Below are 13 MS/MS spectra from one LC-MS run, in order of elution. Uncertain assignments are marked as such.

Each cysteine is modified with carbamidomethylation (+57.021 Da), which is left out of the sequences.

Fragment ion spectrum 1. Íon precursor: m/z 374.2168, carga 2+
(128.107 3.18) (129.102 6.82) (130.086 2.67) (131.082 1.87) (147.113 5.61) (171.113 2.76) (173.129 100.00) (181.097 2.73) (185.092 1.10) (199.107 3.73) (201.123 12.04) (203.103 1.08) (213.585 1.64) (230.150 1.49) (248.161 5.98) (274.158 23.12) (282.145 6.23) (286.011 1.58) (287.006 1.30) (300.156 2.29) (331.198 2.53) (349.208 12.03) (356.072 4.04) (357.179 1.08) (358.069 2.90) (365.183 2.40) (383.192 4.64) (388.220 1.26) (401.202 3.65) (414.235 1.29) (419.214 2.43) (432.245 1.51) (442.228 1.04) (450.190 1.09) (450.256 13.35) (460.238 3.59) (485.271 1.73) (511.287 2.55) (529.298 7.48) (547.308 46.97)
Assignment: SLPTTTK
Estimated confidence: 90%
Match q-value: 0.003
Protein: Protein MSS51, mitochondrial (MSS51, P32335)
Location: 232-238
Taxon: Saccharomyces cerevisiae
Order taken from the database: S1-L2
What each peak is: a2 at 173.129, y5 at 547.308, y5^2+ at 274.158, y4 at 450.256, b2 at 201.123, y3 at 349.208, y5-18 at 529.298, y1-18 at 129.102, internal-PTT-18 at 282.145, y2 at 248.161, y1 at 147.113, internal-PT at 199.107, internal-PTTT at 401.202, internal-PT-28 at 171.113, internal-PT-18 at 181.097, y1-17 at 130.086, y3-18 at 331.198, internal-PTT at 300.156, y4-18 at 432.245, y2-18 at 230.150, internal-TT-18 at 185.092, internal-TT at 203.103

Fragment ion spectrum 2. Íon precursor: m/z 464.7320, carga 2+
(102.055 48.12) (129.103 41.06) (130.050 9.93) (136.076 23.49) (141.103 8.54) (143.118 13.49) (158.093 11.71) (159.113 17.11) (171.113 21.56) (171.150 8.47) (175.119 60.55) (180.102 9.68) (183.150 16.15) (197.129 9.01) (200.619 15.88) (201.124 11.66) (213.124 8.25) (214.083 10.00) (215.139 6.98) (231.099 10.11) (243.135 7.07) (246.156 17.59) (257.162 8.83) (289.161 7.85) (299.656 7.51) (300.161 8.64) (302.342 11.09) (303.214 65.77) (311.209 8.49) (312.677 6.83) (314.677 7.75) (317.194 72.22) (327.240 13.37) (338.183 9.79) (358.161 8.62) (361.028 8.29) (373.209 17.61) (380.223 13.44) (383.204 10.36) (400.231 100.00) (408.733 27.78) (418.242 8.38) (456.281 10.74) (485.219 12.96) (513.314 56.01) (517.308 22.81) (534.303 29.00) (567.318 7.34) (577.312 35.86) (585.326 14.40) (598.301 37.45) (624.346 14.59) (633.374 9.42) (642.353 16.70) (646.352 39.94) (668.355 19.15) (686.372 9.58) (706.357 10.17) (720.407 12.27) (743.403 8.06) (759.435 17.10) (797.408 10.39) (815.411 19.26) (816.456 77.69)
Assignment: GSSVIM[Oxidation]YR
Estimated confidence: 70%
What each peak is: y1 at 175.119, y4 at 598.301, y4-64 at 534.303, immonium Y at 136.076, y3 at 485.219, y6-64 at 720.407, y1-17 at 158.093, b3-18 at 214.083, y2 at 338.183, y5-64 at 633.374, y4^2+ at 299.656
Probably mixed in: KVVEETELM[Oxidation]AAR, charge 3, m/z 464.58; its peaks: y2 at 246.156, y3 at 317.194, b3 at 327.240, b4 at 456.281, y5 at 577.312, b5 at 585.326, b6 at 686.372, y6 at 706.357, b7 at 815.411

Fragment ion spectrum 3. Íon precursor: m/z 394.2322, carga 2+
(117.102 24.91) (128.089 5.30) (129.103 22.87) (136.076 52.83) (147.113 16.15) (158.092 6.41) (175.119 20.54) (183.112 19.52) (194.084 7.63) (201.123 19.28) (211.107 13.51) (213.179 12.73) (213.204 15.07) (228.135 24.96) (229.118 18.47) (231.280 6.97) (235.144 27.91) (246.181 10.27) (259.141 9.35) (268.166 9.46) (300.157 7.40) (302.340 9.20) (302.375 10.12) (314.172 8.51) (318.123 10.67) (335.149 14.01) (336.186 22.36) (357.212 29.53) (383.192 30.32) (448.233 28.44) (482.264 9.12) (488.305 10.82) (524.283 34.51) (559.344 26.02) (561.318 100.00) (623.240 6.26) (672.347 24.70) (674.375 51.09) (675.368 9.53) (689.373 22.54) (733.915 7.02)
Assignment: LDALVEK
Estimated confidence: 45%
What each peak is: y6 at 674.375, y3-18 at 357.212, y5 at 559.344, y1-18 at 129.103, a2 at 201.123, b2 at 229.118, y1 at 147.113, b2-18 at 211.107, y4 at 488.305, b3 at 300.157

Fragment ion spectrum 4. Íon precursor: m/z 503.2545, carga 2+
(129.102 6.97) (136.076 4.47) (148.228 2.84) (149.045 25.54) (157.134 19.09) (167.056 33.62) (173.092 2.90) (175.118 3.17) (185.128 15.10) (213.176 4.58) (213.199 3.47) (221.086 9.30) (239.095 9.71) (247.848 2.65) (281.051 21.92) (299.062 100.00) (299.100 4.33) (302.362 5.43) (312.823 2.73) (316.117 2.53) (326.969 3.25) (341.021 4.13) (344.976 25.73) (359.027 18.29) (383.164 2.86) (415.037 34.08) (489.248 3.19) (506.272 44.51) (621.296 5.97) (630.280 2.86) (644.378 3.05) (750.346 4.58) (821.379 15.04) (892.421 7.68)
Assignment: no confident match

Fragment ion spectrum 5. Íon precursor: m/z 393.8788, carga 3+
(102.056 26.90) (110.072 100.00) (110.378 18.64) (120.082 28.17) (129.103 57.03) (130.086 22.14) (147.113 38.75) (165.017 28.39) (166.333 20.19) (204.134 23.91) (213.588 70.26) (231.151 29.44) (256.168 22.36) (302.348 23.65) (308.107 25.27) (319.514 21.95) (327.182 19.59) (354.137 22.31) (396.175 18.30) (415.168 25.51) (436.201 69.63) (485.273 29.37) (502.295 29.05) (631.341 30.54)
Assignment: KCFLEQNLK
Estimated confidence: 90%
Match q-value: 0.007
Protein: Protein ARG5,6, mitochondrial (ARG5,6, Q01217)
Location: 170-178
Taxon: Saccharomyces cerevisiae
Order taken from the database: K1-F3, Q6-L8
What each peak is: b3 at 436.201, y1-18 at 129.103, y1 at 147.113, y5 at 631.341, y4-17 at 485.273, y4 at 502.295, immonium F at 120.082, immonium E at 102.056, y1-17 at 130.086

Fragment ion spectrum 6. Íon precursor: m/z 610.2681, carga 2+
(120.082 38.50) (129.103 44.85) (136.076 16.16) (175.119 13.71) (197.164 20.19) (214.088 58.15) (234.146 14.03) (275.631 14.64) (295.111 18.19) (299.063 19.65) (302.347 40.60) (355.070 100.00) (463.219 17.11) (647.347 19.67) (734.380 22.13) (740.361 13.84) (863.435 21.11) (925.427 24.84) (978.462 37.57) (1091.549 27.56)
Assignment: FM[Oxidation]DYALNDSK
Estimated confidence: 75%
What each peak is: y1-18 at 129.103, immonium F at 120.082, y8 at 925.427, y6 at 647.347, b2 at 295.111, y4 at 463.219, immonium Y at 136.076, y2 at 234.146

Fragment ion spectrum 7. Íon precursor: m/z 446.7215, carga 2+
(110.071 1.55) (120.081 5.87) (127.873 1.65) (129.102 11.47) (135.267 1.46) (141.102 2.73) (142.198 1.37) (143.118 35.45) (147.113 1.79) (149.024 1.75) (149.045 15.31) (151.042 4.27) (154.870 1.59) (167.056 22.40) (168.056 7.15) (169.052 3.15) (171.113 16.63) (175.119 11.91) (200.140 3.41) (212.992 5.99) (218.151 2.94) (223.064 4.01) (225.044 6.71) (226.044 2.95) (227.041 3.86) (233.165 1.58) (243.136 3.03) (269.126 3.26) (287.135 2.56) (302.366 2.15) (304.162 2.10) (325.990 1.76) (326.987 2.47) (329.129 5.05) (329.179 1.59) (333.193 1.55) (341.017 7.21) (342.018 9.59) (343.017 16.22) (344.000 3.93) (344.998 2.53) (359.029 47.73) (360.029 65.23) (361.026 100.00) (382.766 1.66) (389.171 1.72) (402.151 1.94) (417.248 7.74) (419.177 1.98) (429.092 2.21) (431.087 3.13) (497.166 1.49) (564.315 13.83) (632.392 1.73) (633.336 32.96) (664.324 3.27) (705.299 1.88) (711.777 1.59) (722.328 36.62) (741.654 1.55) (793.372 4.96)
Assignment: no confident match

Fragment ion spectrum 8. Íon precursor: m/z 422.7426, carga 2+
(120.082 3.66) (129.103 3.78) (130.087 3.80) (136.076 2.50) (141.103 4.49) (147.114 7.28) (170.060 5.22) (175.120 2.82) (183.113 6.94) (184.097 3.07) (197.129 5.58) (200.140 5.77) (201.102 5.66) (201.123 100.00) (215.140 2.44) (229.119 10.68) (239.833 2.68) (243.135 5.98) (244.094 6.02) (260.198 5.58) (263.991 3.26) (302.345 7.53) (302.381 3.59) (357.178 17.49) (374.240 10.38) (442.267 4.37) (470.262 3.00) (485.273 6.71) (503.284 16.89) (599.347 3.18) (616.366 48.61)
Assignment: DLLENIK
Estimated confidence: 90%
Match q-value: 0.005
Protein: ATP-dependent RNA helicase MRH4, mitochondrial (MRH4, P53166)
Location: 243-249
Taxon: Saccharomyces cerevisiae
Order taken from the database: D1-L2
What each peak is: a2 at 201.123, y5 at 616.366, internal-LEN at 357.178, y4 at 503.284, b2 at 229.119, y3 at 374.240, y1 at 147.114, y4-18 at 485.273, internal-EN at 244.094, internal-LE at 243.135, y2 at 260.198, y1-17 at 130.087, y1-18 at 129.103, y5-17 at 599.347, internal-LLEN at 470.262, internal-LE-28 at 215.140

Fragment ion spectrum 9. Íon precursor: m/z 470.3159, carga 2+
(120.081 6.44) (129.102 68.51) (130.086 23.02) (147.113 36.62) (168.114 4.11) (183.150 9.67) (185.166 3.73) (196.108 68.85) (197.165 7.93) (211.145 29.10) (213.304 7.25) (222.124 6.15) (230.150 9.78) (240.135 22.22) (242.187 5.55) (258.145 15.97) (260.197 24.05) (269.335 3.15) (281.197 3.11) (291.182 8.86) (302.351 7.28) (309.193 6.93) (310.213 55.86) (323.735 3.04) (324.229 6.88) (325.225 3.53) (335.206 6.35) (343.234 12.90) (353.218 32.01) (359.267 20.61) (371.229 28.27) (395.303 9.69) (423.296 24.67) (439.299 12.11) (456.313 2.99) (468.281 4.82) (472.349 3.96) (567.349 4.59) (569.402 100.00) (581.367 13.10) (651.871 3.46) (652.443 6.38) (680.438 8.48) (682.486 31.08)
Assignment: IPLSVAVLK
Estimated confidence: 65%
What each peak is: y1-18 at 129.102, y1 at 147.113, b2 at 211.145, internal-LSVA at 371.229, y2 at 260.197, y1-17 at 130.086, internal-SVA-18 at 240.135, y3 at 359.267, internal-SVA at 258.145, b6 at 581.367, a2 at 183.150, b7 at 680.438, b3 at 324.229, a7 at 652.443, y2-18 at 242.187, internal-PLSVA at 468.281, internal-PLSVAV at 567.349

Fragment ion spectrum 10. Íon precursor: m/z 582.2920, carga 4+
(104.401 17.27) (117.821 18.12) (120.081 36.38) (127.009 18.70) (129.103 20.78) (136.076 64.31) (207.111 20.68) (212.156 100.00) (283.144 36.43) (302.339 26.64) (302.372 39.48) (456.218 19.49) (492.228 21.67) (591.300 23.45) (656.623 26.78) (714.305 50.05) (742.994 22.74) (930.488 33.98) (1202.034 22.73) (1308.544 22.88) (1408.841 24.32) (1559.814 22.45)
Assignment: unknown

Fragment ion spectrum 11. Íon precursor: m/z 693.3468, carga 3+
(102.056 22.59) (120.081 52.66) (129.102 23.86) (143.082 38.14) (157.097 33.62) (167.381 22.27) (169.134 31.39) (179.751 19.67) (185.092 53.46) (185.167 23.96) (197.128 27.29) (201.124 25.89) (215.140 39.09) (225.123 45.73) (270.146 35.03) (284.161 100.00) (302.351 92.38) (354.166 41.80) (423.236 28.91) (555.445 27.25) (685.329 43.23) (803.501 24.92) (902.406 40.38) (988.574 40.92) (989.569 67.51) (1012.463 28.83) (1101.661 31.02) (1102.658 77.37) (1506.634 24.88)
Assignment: unassigned

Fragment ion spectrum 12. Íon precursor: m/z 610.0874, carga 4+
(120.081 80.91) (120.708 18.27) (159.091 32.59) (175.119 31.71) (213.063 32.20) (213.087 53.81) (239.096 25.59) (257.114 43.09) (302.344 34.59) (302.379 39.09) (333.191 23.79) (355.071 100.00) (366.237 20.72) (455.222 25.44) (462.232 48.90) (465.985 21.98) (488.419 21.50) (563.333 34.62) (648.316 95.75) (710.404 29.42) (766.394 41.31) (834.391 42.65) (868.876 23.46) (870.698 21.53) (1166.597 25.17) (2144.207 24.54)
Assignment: KIDIVLAFNEKPGNTSFFQIR
Estimated confidence: 60%
What each peak is: immonium F at 120.081, y4 at 563.333, y1 at 175.119, y5 at 710.404, y10 at 1166.597

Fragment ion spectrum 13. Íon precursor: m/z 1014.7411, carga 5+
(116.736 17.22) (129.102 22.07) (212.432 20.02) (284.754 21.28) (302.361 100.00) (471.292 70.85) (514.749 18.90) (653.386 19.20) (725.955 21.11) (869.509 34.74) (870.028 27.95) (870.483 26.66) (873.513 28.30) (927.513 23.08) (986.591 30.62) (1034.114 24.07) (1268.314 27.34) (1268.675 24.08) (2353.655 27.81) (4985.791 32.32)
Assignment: unassigned

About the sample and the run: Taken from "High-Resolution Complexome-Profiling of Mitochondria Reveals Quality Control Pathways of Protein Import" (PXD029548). The sample was sourced from Saccharomyces cerevisiae. The digest was prepared with trypsin. The mass spectrometer was Orbitrap Exploris 480.